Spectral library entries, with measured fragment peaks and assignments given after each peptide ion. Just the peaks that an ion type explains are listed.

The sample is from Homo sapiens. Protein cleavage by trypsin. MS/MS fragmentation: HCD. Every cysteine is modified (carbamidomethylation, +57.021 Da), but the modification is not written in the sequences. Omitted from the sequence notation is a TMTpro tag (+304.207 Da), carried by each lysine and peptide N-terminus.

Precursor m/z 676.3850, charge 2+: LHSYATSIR
110.071/54% (Imm-H)
136.075/15% (Imm-Y)
158.092/16% (y_1-NH3)
175.119/100% (y_1)
271.176/11% (y_2-NH3)
288.203/12% (y_2)
305.215/43% (whole tag)
375.234/11% (y_3)
388.160/9% (int(HSY))
390.304/41% (a_1)
394.224/20% (b_4-H2O(2+))
403.230/21% (b_4(2+))
418.299/74% (b_1)
438.748/26% (b_5(2+))
459.201/10% (int(HSYA))
476.282/10% (y_4)
480.267/21% (b_6-H2O(2+))
523.784/9% (b_7-H2O(2+))
547.317/12% (y_5)
555.357/27% (b_2)
642.389/15% (b_3)
710.381/23% (y_6)
797.413/50% (y_7)
805.452/11% (b_4)
876.491/15% (b_5)
917.447/16% (y_8-NH3)
934.471/85% (y_8)
Certainty: 99%